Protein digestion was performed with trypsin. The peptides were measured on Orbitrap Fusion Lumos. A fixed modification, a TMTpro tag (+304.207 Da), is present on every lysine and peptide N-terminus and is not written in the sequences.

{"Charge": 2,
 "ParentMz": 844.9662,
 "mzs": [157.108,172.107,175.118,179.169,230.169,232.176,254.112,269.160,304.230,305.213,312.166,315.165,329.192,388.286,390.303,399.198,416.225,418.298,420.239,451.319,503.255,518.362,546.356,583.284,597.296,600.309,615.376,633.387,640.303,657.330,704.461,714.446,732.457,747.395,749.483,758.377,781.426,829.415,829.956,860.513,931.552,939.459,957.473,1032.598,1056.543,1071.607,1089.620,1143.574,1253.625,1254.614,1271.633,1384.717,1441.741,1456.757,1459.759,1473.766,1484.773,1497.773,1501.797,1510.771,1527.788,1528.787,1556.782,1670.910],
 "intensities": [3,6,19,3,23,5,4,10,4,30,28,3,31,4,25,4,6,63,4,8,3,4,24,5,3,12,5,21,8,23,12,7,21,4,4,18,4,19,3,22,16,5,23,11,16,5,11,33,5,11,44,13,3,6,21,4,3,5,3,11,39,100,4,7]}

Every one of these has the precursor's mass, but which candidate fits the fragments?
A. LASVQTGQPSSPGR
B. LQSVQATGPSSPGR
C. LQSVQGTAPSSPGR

B
The b and y ion matches total 8 for A, 20 for B and 16 for C.

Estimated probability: 0.99
Ions assigned:
175.12 y1
329.19 y3
416.23 y4
503.26 y5
600.31 y6
657.33 y7
758.38 y8
829.42 y9
957.47 y10
1056.54 y11
1143.57 y12
1271.63 y13
418.30 b1
546.36 b2
633.39 b3
732.46 b4
860.51 b5
931.55 b6
1032.60 b7
1089.62 b8
157.11 y1-H2O
312.17 y3-NH3
399.20 y4-NH3
583.28 y6-NH3
640.30 y7-NH3
939.46 y10-H2O
1253.63 y13-H2O
1254.61 y13-NH3
615.38 b3-H2O
714.45 b4-H2O
1071.61 b8-H2O
1497.77 b13-NH3
390.30 a1
518.36 a2
704.46 a4
315.17 int. QSV
305.21 tag ion